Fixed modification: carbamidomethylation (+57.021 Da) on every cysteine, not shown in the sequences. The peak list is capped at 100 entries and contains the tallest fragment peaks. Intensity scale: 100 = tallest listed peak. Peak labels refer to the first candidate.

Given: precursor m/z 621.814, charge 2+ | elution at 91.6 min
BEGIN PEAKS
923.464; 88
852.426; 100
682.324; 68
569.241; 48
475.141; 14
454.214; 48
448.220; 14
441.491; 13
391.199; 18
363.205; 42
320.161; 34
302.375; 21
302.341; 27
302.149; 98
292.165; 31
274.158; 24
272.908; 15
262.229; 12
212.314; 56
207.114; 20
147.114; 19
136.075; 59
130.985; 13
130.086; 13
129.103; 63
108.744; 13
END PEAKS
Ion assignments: y1 +K 147.114; y3 +CF 454.214; y4 +D 569.241; y5 +L 682.324; y7 +GI 852.426; y8 +A 923.464; b2 +(+27.99)-KY 320.161; b3 +A 391.199; b4 +G 448.220; y1-NH3 130.086; b2-H2O 302.149; a1 129.103; a2 292.165; a3 363.205; imm Y 136.075
Candidate peptides:
1. (+27.99)-KYAGILDCFK - 60%
2. K(+27.99)YAGILDCFK - 30%
Protein match: ADP,ATP carrier protein 2 (PET9, P18239) | Neutral mass: 1241.613 Da

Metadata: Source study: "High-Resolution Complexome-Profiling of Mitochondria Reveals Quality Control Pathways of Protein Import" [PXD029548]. Source organism: Saccharomyces cerevisiae. Complexome profiling of yeast mitochondria: digitonin-solubilised mitochondrial protein assemblies were separated by blue native gel electrophoresis, the gel lane was cryo-sliced into 0.3 mm slices and each slice was analysed by quantitative LC-MS to build abundance-mass profiles for the mitochondrial proteome. The profiles were used to find assemblies and quality-control factors at the protein import gate. Sample details: material: isolated mitochondria; extract: digitonin-solubilised protein complexes, blue native gel slice; fraction: gel slice 113. The protein sample was treated with trypsin for digestion. The instrument used was Orbitrap Exploris 480.